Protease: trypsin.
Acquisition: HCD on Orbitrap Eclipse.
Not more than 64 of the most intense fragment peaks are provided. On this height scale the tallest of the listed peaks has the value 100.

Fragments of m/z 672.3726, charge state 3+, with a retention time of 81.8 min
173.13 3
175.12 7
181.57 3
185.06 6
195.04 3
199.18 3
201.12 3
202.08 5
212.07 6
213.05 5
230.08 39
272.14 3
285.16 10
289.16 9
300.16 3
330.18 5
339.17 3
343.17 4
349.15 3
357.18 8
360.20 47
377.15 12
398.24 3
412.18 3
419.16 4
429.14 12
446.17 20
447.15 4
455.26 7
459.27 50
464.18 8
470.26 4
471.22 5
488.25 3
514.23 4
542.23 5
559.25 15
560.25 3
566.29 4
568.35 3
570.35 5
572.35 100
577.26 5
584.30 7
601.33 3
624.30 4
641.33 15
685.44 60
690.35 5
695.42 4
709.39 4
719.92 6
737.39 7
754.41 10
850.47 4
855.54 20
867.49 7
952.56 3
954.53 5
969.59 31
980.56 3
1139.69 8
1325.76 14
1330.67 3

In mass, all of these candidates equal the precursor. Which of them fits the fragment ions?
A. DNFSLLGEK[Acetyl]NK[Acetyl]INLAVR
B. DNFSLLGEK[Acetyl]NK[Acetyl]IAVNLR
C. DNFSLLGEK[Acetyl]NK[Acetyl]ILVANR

It's C: DNFSLLGEK[Acetyl]NK[Acetyl]ILVANR. Matched b and y ions: 15 for A, 15 for B and 18 for C.

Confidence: strong, 90%
Marked peaks: y5 = 572.35 | y6 = 685.44 | y4 = 459.27 | y3 = 360.20 | b2 = 230.08 | y8 = 969.59 | y7 = 855.54 | b4-H2O = 446.17 | b5-H2O = 559.25 | y11 = 1325.76 | b3 = 377.15 | internal-K[Acetyl]N = 285.16 | y2 = 289.16 | internal-GEK[Acetyl] = 357.18 | y9 = 1139.69 | b4 = 464.18 | y1 = 175.12 | internal-EK[Acetyl]NK[Acetyl] = 584.30 | internal-K[Acetyl]NK[Acetyl] = 455.26 | b2-H2O = 212.07 | y12(2+) = 719.92 | b5 = 577.26 | internal-GEK[Acetyl]N = 471.22 | y9(2+) = 570.35 | a2 = 202.08 | b2-NH3 = 213.05 | b6 = 690.35 | internal-LGEK[Acetyl] = 470.26 | y3-NH3 = 343.17 | b4-NH3 = 447.15 | b11 = 1330.67 | y2-NH3 = 272.14 | internal-EK[Acetyl] = 300.16 | internal-GEK[Acetyl]-H2O = 339.17 | internal-SL-CO = 173.13 | internal-NK[Acetyl]I = 398.24 | y8-NH3 = 952.56 | a3 = 349.15 | internal-SL = 201.12 | internal-K[Acetyl]NK[Acetyl]I = 568.35